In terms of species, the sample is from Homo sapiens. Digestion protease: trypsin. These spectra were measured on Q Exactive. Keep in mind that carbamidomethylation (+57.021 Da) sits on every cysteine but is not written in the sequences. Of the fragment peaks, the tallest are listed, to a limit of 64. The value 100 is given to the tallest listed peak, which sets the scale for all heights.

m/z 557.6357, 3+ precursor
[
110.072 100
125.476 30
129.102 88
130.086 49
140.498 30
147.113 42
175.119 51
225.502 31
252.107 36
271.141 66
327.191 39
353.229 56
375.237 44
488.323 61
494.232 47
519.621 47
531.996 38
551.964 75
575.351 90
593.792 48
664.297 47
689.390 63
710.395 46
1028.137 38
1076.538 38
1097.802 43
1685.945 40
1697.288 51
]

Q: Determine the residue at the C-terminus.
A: Arginine (R)

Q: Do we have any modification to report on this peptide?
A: Yes, namely a diglycine remnant of ubiquitin on K4.

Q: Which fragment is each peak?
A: 175.12 = y1, 375.24 = y3, 488.32 = y4, 575.35 = y5, 689.39 = y6, 1076.54 = y11, 353.23 = b3, 710.40 = b5, 551.96 = p-NH3^3

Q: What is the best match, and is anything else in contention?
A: RPVK(+114.04)DGGGTNSITVR - 0.99

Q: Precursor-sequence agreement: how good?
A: With a calculated m/z of 557.6359, the error comes to -0.4 ppm.

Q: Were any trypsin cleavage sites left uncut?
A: There are none.

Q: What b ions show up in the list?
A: b3 and b5.

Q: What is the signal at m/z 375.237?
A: The ion y3 accounts for m/z 375.237: the last 3 residues (TVR), charge 1+.